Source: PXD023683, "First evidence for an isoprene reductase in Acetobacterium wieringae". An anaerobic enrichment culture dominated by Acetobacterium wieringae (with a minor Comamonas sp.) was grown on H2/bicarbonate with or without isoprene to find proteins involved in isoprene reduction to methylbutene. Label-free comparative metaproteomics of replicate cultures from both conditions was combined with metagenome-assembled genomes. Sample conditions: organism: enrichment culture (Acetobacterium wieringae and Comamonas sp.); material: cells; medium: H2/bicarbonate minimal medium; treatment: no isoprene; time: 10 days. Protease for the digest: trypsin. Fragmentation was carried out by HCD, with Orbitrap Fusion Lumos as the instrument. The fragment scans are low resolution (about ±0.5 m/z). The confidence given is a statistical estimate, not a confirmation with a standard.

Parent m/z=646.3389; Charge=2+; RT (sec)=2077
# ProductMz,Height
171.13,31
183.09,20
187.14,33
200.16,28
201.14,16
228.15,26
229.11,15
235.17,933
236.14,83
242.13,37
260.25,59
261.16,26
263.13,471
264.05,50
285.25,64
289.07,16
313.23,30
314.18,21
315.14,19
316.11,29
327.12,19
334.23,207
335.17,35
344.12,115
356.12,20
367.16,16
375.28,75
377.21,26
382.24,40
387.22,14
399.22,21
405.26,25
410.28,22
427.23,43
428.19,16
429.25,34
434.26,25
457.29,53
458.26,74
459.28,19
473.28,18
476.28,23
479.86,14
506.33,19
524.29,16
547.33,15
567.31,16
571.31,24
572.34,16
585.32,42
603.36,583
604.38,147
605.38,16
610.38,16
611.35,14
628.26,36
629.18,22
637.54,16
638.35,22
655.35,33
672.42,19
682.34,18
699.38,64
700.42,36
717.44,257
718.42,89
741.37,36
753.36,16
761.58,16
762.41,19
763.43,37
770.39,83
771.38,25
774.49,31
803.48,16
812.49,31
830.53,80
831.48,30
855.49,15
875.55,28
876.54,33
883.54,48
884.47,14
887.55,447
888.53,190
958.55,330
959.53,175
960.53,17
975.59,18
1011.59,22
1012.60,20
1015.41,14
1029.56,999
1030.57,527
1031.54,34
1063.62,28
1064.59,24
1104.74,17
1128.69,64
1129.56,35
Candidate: YVAAGLNPMDLK (99%)
Mods: none
Formula: C58H94N14O17S
Calculated monoisotopic mass: 1290.6642 Da
Error: -0.7 ppm
Bonds covered: 8 of 11
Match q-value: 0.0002
Stretches of unproven order: Y1-V2, P8-M9, L11-K12
Peaks accounted for: y2 = 260.25; y3 = 375.28; y5 = 603.36; y6 = 717.44; y7 = 830.53; y8 = 887.55; y9 = 958.55; y10 = 1029.56; b2 = 263.13; b3 = 334.23; b4 = 405.26; y5-H2O = 585.32; y6-H2O = 699.38; y7-H2O = 812.49; y10-H2O = 1011.59; a2 = 235.17; a4 = 377.21; a5 = 434.26; y5 M+1 = 604.38; y6 M+1 = 718.42; y7 M+1 = 831.48; y8 M+1 = 888.53; y9 M+1 = 959.53; y10 M+1 = 1030.57